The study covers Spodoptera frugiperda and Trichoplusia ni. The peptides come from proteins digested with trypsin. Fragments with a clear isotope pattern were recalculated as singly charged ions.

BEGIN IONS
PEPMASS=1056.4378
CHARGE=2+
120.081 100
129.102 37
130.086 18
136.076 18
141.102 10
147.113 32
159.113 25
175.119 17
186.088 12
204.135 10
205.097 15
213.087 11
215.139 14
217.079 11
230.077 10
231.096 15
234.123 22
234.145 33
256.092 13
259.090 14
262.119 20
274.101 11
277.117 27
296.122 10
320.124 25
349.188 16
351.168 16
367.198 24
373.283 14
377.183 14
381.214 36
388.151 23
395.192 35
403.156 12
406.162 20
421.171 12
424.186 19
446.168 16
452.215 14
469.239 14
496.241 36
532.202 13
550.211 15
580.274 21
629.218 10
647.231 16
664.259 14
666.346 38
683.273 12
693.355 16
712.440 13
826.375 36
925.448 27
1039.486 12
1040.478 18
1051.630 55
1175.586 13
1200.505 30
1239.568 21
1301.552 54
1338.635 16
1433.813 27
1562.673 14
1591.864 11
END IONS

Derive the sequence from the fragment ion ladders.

From precursor m/z 1056.4378 and charge 2+, the neutral mass comes to 2110.861 Da.

Take water plus a proton (19.018) as the start and read the y series from the C-terminus:
y1 147.113: +128.095 = K
y2 234.145: +87.032 = S
y3 381.214: +147.069 = F
y4 496.241: +115.027 = D
y6 666.346: +170.105 = a gap that could be A + V, or G + L/I
y7 826.375: +160.029 = C(+57.02)
y8 925.448: +99.073 = V
y9 1040.478: +115.030 = D
y10 1200.505: +160.027 = C(+57.02)
y11 1301.552: +101.047 = T
y13 1562.673: +261.121 = a gap that could be F + N
MH+ - last y ion: 549.20 = a gap, not read here

Reading the b ions from the N-terminus, with a proton (1.007) as the start:
b2 205.097: +204.090 = a gap that could be F + G
b3 320.124: +115.027 = D
b4 421.171: +101.047 = T
b5 550.211: +129.040 = E
b6 664.259: +114.048 = N

From b 664.259, y 1301.552 and the neutral mass: 147.06 = F

These singly charged ions give only part of the sequence: [204.090 Da]DTENFTC[Carbamidomethyl]DVC[Carbamidomethyl][170.105 Da]DFSK.

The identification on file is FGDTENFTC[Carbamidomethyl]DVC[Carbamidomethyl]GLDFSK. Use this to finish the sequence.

204.090 Da is FG, whose residues add up to 204.090.
170.105 Da is GL, whose residues add up to 170.106.
Total: 2110.861 Da calculated, 2110.861 Da from the precursor.

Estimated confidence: confident
Interpreted peaks: immonium F = 120.081, y1-H2O+ = 129.102, y1-NH3+ = 130.086, y1+ = 147.113, b2+ = 205.097, int. TE-H2O = 213.087, int. DT = 217.079, int. TE = 231.096, int. NF-CO = 234.123, y2+ = 234.145, int. GDT-H2O = 256.092, int. NF = 262.119, int. GDT = 274.101, b3+ = 320.124, y3+ = 381.214, b4+ = 421.171, int. C[Carbamidomethyl]GLD = 446.168, y4+ = 496.241, b5-H2O+ = 532.202, b5+ = 550.211, b6-NH3+ = 647.231, b6+ = 664.259, y6+ = 666.346, y7+ = 826.375, y8+ = 925.448, y9+ = 1040.478, y10+ = 1200.505, y11+ = 1301.552, y13+ = 1562.673